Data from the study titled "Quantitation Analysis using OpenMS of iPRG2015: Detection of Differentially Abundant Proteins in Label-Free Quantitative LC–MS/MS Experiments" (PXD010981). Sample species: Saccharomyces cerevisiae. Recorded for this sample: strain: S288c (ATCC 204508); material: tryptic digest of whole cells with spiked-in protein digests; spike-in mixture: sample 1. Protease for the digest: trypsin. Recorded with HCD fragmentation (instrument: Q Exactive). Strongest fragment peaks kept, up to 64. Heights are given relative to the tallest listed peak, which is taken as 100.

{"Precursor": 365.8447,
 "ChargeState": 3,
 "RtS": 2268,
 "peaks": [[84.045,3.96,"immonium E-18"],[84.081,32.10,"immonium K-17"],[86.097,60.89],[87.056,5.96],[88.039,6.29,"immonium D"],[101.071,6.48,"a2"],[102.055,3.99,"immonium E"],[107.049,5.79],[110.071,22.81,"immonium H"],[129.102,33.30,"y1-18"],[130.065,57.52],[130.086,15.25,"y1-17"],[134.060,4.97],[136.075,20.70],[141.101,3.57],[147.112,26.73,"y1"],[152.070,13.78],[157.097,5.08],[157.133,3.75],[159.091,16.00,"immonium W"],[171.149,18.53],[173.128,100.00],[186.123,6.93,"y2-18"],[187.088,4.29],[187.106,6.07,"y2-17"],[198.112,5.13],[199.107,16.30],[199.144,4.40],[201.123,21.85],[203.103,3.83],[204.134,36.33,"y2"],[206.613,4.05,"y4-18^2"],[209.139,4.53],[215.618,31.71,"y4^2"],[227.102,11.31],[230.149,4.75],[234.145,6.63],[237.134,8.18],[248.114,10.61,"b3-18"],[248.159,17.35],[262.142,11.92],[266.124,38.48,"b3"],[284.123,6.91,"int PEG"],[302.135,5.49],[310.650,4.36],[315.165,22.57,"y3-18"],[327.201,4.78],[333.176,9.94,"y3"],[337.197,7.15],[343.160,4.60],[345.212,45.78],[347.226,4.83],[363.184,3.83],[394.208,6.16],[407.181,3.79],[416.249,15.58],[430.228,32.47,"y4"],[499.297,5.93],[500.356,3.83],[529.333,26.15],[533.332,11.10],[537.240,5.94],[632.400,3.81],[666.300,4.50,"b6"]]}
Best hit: GAHVWDPEGK, high
Formula: C49H70N14O15 | Calculated mass: 1094.5145 Da | Error: -2.0 ppm | Explained intensity: 39% | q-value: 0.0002 | Precursor neutral mass: 1094.512 Da | Order not shown by the fragments: G1-H3, V4-D6